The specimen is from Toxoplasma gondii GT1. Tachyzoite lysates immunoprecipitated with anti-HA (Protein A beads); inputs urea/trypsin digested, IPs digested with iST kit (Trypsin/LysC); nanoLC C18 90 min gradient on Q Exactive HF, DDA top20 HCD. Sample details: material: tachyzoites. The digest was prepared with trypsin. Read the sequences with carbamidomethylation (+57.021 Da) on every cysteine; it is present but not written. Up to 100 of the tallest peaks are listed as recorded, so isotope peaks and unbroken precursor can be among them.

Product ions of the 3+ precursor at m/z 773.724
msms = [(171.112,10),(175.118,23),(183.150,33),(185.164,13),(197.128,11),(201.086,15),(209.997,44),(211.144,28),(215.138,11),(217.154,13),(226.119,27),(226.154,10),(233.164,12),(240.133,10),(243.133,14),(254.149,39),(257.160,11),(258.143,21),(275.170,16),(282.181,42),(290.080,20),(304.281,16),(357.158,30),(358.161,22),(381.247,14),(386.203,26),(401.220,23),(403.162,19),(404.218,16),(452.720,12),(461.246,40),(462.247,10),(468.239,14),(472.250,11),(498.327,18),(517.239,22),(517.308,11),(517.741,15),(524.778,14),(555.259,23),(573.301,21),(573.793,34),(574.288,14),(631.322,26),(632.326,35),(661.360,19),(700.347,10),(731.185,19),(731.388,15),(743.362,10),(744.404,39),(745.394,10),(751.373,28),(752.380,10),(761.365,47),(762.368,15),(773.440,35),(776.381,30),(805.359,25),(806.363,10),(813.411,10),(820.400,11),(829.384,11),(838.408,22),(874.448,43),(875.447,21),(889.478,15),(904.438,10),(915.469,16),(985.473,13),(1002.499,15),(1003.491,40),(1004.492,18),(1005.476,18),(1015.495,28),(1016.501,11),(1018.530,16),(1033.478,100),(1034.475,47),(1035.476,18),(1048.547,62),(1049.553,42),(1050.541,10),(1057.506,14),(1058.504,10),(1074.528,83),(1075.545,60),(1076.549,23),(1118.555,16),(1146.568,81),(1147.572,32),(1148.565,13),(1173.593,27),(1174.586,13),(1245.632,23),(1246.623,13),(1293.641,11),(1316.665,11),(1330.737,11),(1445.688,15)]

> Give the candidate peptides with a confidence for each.
FRTPEICELVAELEDLEQK 0.99

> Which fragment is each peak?
243.133: b4-NH3 2+, 257.160: y2-H2O, 258.143: y2-NH3, 275.170: y2, 358.161: LED internal, 386.203: y3-H2O, 403.162: EIC internal, 404.218: y3, 452.720: b7 2+, 517.239: b8 2+, 517.308: y4, 517.741: b8 2+ isotope, 573.793: b9 2+, 631.322: b5, 632.326: y5, 743.362: y6-H2O, 744.404: b6, 761.365: y6, 762.368: y6 isotope, 874.448: y7, 875.447: y7 isotope, 904.438: b7, 985.473: y8-H2O, 1003.491: y8, 1004.492: y8 isotope, 1005.476: a8, 1033.478: b8, 1034.475: b8 isotope, 1035.476: b8 2nd isotope, 1057.506: y9-NH3, 1058.504: y9-NH3 isotope, 1074.528: y9, 1146.568: b9, 1147.572: b9 isotope, 1148.565: b9 2nd isotope, 1173.593: y10, 1245.632: b10, 1316.665: b11, 1445.688: b12

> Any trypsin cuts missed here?
Number missed: 1, directly after R2.